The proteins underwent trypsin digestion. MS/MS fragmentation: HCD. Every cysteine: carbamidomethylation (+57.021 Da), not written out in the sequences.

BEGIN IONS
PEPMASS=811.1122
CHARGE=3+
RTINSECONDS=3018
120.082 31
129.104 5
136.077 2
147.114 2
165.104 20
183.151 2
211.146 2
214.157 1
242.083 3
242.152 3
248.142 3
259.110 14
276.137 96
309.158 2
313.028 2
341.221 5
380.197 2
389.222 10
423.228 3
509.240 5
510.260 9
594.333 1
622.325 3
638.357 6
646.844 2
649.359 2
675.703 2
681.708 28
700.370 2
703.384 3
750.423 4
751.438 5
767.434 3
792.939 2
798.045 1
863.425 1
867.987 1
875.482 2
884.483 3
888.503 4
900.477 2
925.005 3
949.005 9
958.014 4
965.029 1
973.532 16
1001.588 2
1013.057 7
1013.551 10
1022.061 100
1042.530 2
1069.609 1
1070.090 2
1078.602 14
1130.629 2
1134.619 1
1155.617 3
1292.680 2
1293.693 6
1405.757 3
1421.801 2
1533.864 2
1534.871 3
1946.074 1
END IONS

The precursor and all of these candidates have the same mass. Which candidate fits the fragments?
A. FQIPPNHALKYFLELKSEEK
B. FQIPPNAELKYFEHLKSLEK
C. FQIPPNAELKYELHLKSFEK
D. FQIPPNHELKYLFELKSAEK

C.

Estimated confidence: almost certain
Peak identities: 120.082 = F immonium, 129.104 = y(1)-H2O, 136.077 = Y immonium, 147.114 = y(1), 183.151 = internal IP-CO, 211.146 = internal IP, 214.157 = internal QI-CO, 242.152 = internal QI, 248.142 = a(2), 259.110 = b(2)-NH3, 276.137 = b(2), 309.158 = internal PPN, 380.197 = internal ELH, 389.222 = b(3), 423.228 = y(3), 509.240 = internal PPNAE, 510.260 = y(4), 622.325 = internal PPNAEL, 638.357 = y(5), 681.708 = y(17)^3, 751.438 = y(6), 867.987 = y(14)^2, 888.503 = y(7), 925.005 = y(15)^2, 973.532 = y(16)^2, 1001.588 = y(8), 1013.057 = y(17)-H2O^2, 1013.551 = y(17)-NH3^2, 1022.061 = y(17)^2, 1070.090 = y(18)-NH3^2, 1078.602 = y(18)^2, 1130.629 = y(9), 1293.693 = y(10), 1421.801 = y(11), 1534.871 = y(12), 1946.074 = y(16)